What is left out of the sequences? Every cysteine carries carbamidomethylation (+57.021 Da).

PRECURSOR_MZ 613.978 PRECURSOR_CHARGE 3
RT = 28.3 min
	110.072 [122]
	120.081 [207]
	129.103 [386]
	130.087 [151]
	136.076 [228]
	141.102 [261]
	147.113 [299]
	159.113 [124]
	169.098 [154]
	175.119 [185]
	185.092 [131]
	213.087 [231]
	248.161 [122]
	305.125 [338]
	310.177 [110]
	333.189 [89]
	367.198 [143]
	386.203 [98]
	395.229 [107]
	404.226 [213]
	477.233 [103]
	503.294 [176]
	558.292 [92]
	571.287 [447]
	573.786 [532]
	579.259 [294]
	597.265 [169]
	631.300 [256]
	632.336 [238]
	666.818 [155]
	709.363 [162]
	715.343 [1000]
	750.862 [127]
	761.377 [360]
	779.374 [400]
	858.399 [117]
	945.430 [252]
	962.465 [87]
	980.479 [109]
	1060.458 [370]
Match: SPRPPSSPSSVEEVAASR
Certainty: very strong, 99%
Could also be: n/a
Modified residues: none; Theoretical neutral mass: 1838.9123 Da; Backbone bonds with an ion: 9 of 17; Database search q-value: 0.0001; From protein: Metalloendopeptidase (LOC116290089, A0A6P8HBG8); Peptide ends: one end was not made by the enzyme; Residues the ladder does not order: S1-P2, R3-S7, P8-S10, A16-S17
Fragment annotation:
| m/z | ion |
|---|---|
| 175.12 | y1 |
| 333.19 | y3 |
| 404.23 | y4 |
| 503.29 | y5 |
| 632.34 | y6 |
| 761.38 | y7 |
| 185.09 | b2 |
| 709.36 | b7 |
| 980.48 | b10 |
| 962.47 | b10-H2O |

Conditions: Sample from Actinia fragacea. The sample: extract: SDT buffer protein extract, trypsin digest. Proteins were digested with trypsin. Spectra were recorded on Q Exactive HF using HCD fragmentation.